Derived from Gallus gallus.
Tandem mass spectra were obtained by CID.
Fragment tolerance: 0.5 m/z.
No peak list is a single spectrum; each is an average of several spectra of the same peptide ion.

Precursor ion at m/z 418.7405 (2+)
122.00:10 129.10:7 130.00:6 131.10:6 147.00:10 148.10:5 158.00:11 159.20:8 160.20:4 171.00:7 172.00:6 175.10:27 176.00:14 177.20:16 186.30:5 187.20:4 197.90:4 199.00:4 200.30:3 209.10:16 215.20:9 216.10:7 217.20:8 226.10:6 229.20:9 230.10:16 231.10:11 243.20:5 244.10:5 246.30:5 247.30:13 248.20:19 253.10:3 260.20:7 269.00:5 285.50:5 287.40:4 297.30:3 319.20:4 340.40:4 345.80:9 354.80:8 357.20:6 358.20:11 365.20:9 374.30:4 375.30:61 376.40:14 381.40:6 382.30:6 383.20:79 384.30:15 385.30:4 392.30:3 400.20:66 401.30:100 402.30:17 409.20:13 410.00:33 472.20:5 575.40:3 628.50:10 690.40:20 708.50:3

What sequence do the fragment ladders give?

With a charge of 2+, the precursor at m/z 418.7405 amounts to 835.466 Da as a neutral molecule.

Take water plus a proton (19.018) as the start and read the y series from the C-terminus:
y1 147.00: +127.98 = K/Q
y3 375.30: +228.30 = a gap, perhaps D + L/I, or E + V, or M + P, or N + N
y4 472.20: +96.90 = P
y5 628.50: +156.30 = R
Remaining mass between the last y ion and MH+: 207.97 = a gap, perhaps A + H

The b-ion series, read from the N-terminus, with a start of 1.007 (one proton):
b2 209.10: +208.09 = a gap, perhaps A + H
b3 365.20: +156.10 = R
b5 575.40: +210.20 = a gap, perhaps L/I + P
b6 690.40: +115.00 = D
Step from the final b ion to the whole peptide (MH+ - H2O): 128.06 = K/Q

Given the precursor mass, the b ion at 575.40 and the y ion at 375.30 break bonds that are 113.22 apart: L/I

From these steps alone: [208.09 Da]RPLD(K/Q). L stands for leucine or isoleucine, which have the same mass.

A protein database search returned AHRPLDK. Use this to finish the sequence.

208.09 Da is AH, whose residues add up to 208.096.
Total: 835.466 Da calculated, 835.466 Da from the precursor.

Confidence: near certain, 99%
Labelled peaks:
m/z 129.10: y1-H2O
m/z 147.00: y1
m/z 209.10: b2
m/z 345.80: b6++
m/z 357.20: y3-H2O
m/z 358.20: y3-NH3
m/z 365.20: b3
m/z 375.30: y3
m/z 376.40: y3 iso1
m/z 383.20: y6++
m/z 410.00: precursor-H2O++
m/z 472.20: y4
m/z 575.40: b5
m/z 628.50: y5
m/z 690.40: b6